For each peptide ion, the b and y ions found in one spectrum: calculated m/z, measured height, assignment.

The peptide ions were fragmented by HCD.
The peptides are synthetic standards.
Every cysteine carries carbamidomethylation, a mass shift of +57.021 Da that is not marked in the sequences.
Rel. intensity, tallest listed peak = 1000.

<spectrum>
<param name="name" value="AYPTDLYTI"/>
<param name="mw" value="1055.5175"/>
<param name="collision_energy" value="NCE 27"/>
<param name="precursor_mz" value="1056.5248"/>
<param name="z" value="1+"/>
<masses>822.424 661.319 824.383 925.430 548.235 233.150 235.108 396.213 985.488</masses>
<heights>1000 865 347 167 148 96 92 48 43</heights>
<ann>"y7" "b6" "b7" "b8" "b5" "y2" "b2" "y3" "y8"</ann>
</spectrum>

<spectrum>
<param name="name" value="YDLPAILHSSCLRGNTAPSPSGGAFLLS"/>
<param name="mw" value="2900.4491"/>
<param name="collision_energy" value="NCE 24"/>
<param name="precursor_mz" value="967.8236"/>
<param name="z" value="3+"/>
<masses>1285.626 1212.092 1342.168 935.467 935.483 1027.510 219.134 1119.552 1176.574 848.451 899.949 1032.536 279.098 1255.645 763.893 786.440 1103.573 332.218 946.470 1204.621 392.182 1869.928 766.397 110.071</masses>
<heights>1000 979 719 673 673 541 251 116 112 105 98 96 74 64 51 48 47 43 38 38 37 37 33 19</heights>
<ann>"b25++" "b24++" "b26++" "b17++" "y10" "b19++" "y2" "b21++" "b23++" "y9" "b16++" "y11" "b2" "y25++" "b13++" "b7" "y12" "y3" "y19++" "y13" "b3" "b17" "y16++" "imm(H)"</ann>
</spectrum>

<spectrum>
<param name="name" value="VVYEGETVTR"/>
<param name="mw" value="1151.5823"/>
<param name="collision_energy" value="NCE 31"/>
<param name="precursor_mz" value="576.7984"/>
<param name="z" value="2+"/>
<masses>954.453 662.347 791.389 199.144 175.119 477.730 476.283 1053.521 527.264 362.207 375.235 778.362 276.167 548.271</masses>
<heights>1000 644 411 355 131 129 96 77 46 40 39 37 35 25</heights>
<ann>"y8" "y6" "y7" "b2" "y1" "y8++" "y4" "y9" "y9++" "b3" "y3" "b7" "y2" "b5"</ann>
</spectrum>

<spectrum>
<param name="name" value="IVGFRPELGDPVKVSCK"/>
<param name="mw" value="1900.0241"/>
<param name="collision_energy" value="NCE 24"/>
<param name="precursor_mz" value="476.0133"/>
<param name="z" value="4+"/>
<masses>563.631 596.654 409.234 213.160 621.339 544.624 664.848 493.244 542.793 466.747 551.800 311.173 147.113 817.460 591.319 400.227 394.175 270.181 495.258 720.407 844.943 989.508</masses>
<heights>1000 327 135 76 19 13 11 11 7 7 6 6 5 5 5 4 4 3 3 3 2 2</heights>
<ann>"y15+++" "y16+++" "y7++" "b2" "y5" "y14+++" "y12++" "y4" "b10++" "y8++" "y10++" "y5++" "y1" "y7" "b11++" "b7++" "y3" "b3" "y9++" "y6" "y15++" "y9"</ann>
</spectrum>

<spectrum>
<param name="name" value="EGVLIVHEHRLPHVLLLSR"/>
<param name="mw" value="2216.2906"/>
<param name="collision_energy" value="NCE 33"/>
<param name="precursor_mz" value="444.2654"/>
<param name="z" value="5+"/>
<masses>375.235 488.319 536.314 601.403 175.119 569.337 670.917 735.439 262.151 700.472 607.032 803.968 187.071 759.420 286.140 467.795 934.583 399.224</masses>
<heights>1000 851 673 662 347 314 294 253 197 187 143 141 111 106 64 42 33 27</heights>
<ann>"y3" "y4" "y13+++" "y5" "y1" "y14+++" "y11++" "y12++" "y2" "y6" "y15+++" "y13++" "b2" "b13++" "b3" "y8++" "y8" "b4"</ann>
</spectrum>

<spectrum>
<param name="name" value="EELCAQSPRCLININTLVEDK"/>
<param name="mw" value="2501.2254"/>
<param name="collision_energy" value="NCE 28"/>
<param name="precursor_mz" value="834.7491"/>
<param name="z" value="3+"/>
<masses>986.020 886.472 1066.035 259.092 842.956 950.501 1122.577 818.425 1045.552 931.509 372.177 490.251 391.182 262.140 704.383 1158.636 603.335 147.113 731.303 532.207 794.430 1056.532 786.369 672.805 616.263</masses>
<heights>1000 760 756 624 550 502 422 328 323 143 142 135 111 111 102 92 72 62 45 44 33 31 31 29 24</heights>
<ann>"y17++" "y15++" "y18++" "b2" "y14++" "y16++" "y19++" "y7" "y9" "y8" "b3" "y4" "y3" "y2" "y6" "y10" "y5" "y1" "b6" "b4" "y13++" "b18++" "b13++" "b11++" "b10++"</ann>
</spectrum>

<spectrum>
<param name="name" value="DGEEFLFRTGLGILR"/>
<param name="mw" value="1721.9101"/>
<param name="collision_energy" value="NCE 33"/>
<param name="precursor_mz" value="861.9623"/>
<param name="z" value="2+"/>
<masses>804.449 175.119 711.417 646.896 729.462 302.098 431.141 1548.806 578.209 1322.638 1435.722 628.414 994.463 458.309 173.056 288.203 691.293 1265.616 573.361 443.285 516.819 775.938 838.362 661.822 1152.532 401.287 571.393 1095.510</masses>
<heights>1000 205 173 171 85 71 64 54 41 39 37 36 24 23 21 20 20 17 16 12 11 11 9 9 8 7 6 6</heights>
<ann>"y14++" "y1" "y12++" "y11++" "y7" "b3" "b4" "b14" "b5" "b12" "b13" "y6" "b8" "y4" "b2" "y2" "b6" "b11" "y10++" "y8++" "y9++" "y13++" "b7" "b12++" "b10" "y3" "y5" "b9"</ann>
</spectrum>

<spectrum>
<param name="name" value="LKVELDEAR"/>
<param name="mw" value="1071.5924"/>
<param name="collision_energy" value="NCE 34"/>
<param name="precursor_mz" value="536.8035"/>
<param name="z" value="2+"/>
<masses>831.421 732.352 603.310 480.261 242.186 246.156 375.199 341.255 175.119 490.226 959.516 470.297 583.381</masses>
<heights>1000 441 190 189 173 163 142 96 76 68 33 19 4</heights>
<ann>"y7" "y6" "y5" "y8++" "b2" "y2" "y3" "b3" "y1" "y4" "y8" "b4" "b5"</ann>
</spectrum>

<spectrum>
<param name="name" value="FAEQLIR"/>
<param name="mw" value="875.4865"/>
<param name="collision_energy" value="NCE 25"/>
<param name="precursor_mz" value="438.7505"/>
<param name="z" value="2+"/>
<masses>658.388 219.113 729.425 529.346 401.287 175.119 288.203 348.155 329.698 476.214 365.216 589.298 265.176 702.382</masses>
<heights>1000 627 476 357 208 190 170 80 37 30 29 24 8 6</heights>
<ann>"y5" "b2" "y6" "y4" "y3" "y1" "y2" "b3" "y5++" "b4" "y6++" "b5" "y4++" "b6"</ann>
</spectrum>